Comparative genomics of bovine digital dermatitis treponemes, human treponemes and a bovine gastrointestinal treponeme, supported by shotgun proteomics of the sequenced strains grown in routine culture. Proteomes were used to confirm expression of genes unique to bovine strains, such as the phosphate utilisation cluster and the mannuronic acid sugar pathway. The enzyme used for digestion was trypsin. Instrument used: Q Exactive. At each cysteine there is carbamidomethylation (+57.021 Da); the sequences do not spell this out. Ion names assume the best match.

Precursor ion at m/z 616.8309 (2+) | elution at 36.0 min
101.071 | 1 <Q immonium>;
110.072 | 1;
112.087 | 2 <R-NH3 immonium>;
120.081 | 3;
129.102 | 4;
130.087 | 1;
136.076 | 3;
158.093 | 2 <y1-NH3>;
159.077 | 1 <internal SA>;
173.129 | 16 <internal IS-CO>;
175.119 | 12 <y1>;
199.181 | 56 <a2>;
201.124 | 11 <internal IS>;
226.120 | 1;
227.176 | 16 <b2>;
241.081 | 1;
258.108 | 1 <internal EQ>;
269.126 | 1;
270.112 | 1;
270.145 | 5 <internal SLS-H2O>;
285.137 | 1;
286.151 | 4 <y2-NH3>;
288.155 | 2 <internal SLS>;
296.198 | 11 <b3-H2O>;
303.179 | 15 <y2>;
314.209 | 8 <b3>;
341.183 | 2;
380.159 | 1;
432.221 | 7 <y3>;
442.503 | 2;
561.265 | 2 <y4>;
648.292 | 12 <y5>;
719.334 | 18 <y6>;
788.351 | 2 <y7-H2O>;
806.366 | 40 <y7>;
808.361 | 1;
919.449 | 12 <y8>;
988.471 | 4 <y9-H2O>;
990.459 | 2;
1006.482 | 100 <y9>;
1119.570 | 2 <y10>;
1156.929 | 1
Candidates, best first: {"IISLSASEEQR": "99%"}
Calculated monoisotopic mass: 1231.6408 Da | Precursor mass error: +5.2 ppm | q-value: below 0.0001 | Protein: Tetratricopeptide repeat protein (FUT82_06530, A0A0B7GV15) | Location: 214-224 | Measured neutral mass: 1231.647 Da | Order not fixed by the main ion series: none